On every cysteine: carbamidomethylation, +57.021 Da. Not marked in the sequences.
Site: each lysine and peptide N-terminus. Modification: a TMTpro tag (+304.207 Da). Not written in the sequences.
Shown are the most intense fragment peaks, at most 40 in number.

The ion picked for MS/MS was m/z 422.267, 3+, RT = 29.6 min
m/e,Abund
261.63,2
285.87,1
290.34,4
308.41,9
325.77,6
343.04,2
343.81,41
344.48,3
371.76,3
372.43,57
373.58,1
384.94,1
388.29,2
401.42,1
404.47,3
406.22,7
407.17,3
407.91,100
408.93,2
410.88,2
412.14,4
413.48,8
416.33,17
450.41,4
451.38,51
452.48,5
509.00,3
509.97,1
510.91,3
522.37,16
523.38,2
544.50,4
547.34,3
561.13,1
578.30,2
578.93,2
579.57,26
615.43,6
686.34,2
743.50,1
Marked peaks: 407.91 b7++; 372.43 b6++; 451.38 y1; 343.81 b5++; 579.57 y3; 416.33 precursor-H2O+++; 522.37 y2; 308.41 b4++; 615.43 b4; 325.77 y4++; 452.48 y1 isotope; 290.34 y3++; 544.50 b3; 523.38 y2 isotope
Top hit: PAAAAGAK
Confidence in the match: uncertain
Other contenders: APAAAGAK (uncertain)

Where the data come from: Taxon: Homo sapiens. The study maps ERK-dependent protein and phosphosite changes in KRAS mutant pancreatic cancer cell lines treated with the selective ERK1/2 inhibitor SCH772984 or DMSO for 1 and 24 h. Each cell line forms one TMTpro 16-plex set (quadruplicates per condition and time), fractionated by high-pH reversed phase and analysed for global proteome and Fe-NTA/TiO2-enriched phosphoproteome. Conditions of this sample: material: cultured cells; health: pancreatic ductal adenocarcinoma (KRAS mutant); extract: total peptides (global proteome); multiplexed conditions: SCH772984 1 uM vs vehicle (DMSO), 1 h and 24 h; fraction: 8. Digestion protease: trypsin. Acquisition: CID on Orbitrap Fusion Lumos. Low-resolution MS/MS; allow 0.5 m/z on fragment masses.